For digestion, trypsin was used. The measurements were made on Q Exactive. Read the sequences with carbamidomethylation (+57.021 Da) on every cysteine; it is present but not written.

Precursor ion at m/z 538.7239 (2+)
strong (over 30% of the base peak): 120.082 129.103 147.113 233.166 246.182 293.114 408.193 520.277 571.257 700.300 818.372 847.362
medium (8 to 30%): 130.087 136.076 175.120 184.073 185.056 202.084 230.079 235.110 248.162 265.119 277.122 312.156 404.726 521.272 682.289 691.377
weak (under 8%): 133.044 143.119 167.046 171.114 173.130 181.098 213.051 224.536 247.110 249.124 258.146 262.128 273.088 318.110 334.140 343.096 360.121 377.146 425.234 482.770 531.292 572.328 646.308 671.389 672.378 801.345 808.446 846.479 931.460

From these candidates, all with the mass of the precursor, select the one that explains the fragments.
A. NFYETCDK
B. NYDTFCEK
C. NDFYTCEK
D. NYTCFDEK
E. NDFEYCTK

Option: E; peptide: NDFEYCTK. Per candidate, the matched b and y ions number 1 for A, 1 for B, 5 for C, 1 for D and 8 for E.

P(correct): 99%
Fragment ions: 120.082: imm. F; 129.103: y1-H2O; 130.087: y1-NH3; 133.044: imm. C(cam); 136.076: imm. Y; 147.113: y1; 202.084: a2; 213.051: b2-NH3; 230.079: b2; 248.162: y2; 265.119: internal-EY-CO; 277.122: y4-H2O^2; 293.114: internal-EY; 360.121: b3-NH3; 377.146: b3; 408.193: y3; 571.257: y4; 682.289: y5-H2O; 700.300: y5; 847.362: y6